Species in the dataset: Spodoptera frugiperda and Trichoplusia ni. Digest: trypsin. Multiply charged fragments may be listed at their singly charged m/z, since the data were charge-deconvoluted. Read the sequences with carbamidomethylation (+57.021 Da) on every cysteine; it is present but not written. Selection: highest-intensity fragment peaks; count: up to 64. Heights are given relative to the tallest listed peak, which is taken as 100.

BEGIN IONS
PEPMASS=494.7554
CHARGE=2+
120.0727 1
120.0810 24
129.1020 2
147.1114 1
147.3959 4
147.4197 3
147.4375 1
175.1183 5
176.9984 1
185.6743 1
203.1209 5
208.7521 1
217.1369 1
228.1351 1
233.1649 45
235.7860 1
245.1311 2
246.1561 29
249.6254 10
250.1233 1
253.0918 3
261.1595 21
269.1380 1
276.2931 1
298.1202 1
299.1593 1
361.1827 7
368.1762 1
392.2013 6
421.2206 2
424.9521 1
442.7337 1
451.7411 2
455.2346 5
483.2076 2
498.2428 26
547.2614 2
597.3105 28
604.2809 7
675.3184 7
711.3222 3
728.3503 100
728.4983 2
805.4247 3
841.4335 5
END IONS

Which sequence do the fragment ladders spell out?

The precursor ion at m/z 494.7554 carries charge 2+, so its neutral mass is 987.496 Da.

y series, read from the C-terminus, starting from water plus a proton (19.018):
y1 175.1183: +156.1005 = R
y2 246.1561: +71.0378 = A
y3 361.1827: +115.0266 = D
y4 498.2428: +137.0601 = H
y5 597.3105: +99.0677 = V
y6 728.3503: +131.0398 = M
y7 841.4335: +113.0832 = L/I
Taking the last y ion from MH+ leaves 147.07 = F

b ions in order from the N-terminus, measured from a proton (1.007):
b2 261.1595: +260.1522 = a gap that could be F + L/I
b3 392.2013: +131.0418 = M

With a calculated mass of 987.496 Da, FIMVHDAR is the matched peptide. The mass differences alone cannot distinguish L from I.

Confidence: almost certain, 99%
Peak labels:
120.0810  Imm-F
175.1183  y1
217.1369  int. IM-CO
233.1649  a2
245.1311  int. IM
246.1561  y2
249.6254  y4++
253.0918  int. HD
261.1595  b2
299.1593  y5++
361.1827  y3
368.1762  int. MVH
392.2013  b3
421.2206  y7++
498.2428  y4
597.3105  y5
711.3222  y6-NH3
728.3503  y6
841.4335  y7